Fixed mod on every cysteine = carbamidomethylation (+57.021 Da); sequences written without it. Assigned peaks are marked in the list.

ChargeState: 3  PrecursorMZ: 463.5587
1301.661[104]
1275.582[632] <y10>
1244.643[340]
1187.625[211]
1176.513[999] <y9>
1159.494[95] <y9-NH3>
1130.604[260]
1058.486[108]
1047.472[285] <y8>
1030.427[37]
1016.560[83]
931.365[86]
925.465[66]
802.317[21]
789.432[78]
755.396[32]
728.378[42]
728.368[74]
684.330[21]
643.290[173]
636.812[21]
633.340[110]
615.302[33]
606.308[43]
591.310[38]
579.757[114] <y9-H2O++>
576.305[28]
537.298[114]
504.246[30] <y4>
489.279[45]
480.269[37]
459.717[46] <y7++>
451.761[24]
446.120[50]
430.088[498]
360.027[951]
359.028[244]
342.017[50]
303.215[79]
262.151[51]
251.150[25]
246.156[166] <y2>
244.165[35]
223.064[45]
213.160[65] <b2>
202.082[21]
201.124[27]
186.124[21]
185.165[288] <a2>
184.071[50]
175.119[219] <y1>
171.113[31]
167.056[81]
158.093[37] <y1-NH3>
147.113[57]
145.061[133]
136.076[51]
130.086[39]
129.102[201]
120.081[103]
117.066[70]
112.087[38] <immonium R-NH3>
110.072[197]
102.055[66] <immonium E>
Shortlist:
* LVEEREEEEAR	0.99
Monoisotopic mass: 1387.6579 Da; Bond coverage: 7 of 10; Source protein: DUF4110 domain-containing protein (Tb05.6E7.900, Q57U76); Observed mass: 1387.654 Da

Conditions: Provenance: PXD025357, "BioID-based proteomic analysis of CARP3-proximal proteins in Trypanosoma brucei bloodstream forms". Sample origin: Trypanosoma brucei. Sample conditions: material: cells; time: bloodstream form. Proteolysis was carried out with trypsin. For these measurements the instrument was Q Exactive. Charge deconvolution was applied to those fragments whose charge was readable.